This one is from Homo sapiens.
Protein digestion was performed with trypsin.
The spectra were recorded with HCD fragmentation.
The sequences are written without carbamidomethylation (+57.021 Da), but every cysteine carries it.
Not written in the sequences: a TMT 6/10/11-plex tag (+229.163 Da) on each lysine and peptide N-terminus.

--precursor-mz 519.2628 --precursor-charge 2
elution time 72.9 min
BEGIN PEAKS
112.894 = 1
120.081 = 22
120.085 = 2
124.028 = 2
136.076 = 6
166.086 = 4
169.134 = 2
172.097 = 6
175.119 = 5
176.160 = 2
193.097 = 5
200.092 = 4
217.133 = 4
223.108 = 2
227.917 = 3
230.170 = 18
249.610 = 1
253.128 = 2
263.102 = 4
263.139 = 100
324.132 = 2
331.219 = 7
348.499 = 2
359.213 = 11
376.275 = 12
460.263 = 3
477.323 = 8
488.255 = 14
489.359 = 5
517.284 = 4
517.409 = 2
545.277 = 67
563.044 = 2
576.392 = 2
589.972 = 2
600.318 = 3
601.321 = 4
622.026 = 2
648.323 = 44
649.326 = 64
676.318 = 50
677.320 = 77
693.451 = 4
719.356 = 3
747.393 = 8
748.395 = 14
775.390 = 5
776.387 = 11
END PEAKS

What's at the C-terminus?
Residue: phenylalanine (F).

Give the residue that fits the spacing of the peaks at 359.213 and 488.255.
The spacing of 129.042 matches glutamate (E), whose residue mass is 129.043.

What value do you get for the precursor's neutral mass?
1036.511 Da, from (m/z − 1.00728) × 2.

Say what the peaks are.
166.086 (y1 +F); 263.139 (y2 +P); 359.213 (b1 +E); 488.255 (b2 +E); 545.277 (b3 +G); 676.318 (b4 +M); 775.390 (b5 +V); 331.219 (a1); 460.263 (a2); 517.284 (a3); 648.323 (a4); 747.393 (a5); 120.081 (F immonium); 230.170 (tag ion)

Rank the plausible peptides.
EEGMVPF, probability 98%

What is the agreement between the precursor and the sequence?
+0.8 ppm, based on a calculated m/z of 519.2624.